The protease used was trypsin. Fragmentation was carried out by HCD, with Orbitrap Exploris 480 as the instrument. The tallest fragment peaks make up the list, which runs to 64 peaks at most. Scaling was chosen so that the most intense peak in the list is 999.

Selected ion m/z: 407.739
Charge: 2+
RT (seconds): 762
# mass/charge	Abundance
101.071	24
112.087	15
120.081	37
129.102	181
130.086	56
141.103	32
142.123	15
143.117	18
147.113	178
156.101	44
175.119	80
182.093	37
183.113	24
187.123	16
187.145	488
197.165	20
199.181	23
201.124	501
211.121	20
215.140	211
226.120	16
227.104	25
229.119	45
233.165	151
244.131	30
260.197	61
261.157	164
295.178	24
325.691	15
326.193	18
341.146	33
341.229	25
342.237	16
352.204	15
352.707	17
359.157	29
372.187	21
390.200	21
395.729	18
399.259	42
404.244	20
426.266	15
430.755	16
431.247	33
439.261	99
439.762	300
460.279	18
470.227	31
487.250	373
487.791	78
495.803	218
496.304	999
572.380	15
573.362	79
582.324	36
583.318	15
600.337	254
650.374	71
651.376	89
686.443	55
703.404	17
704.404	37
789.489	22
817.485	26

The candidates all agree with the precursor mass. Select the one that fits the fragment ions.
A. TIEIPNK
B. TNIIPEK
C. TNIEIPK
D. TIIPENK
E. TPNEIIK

D: TIIPENK. Matches (b and y ions) = 4 for A, 1 for B, 1 for C, 7 for D and 2 for E.

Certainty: almost certain, 99%
Explained peaks:
y1: 147.113
y2: 261.157
y3: 390.200
y4: 487.250
y4 2+: 244.131
y5: 600.337
b2: 215.140
y1-H2O: 129.102
y1-NH3: 130.086
y3-H2O: 372.187
y4-NH3: 470.227
y5-H2O: 582.324
a2: 187.145
internal PEN: 341.146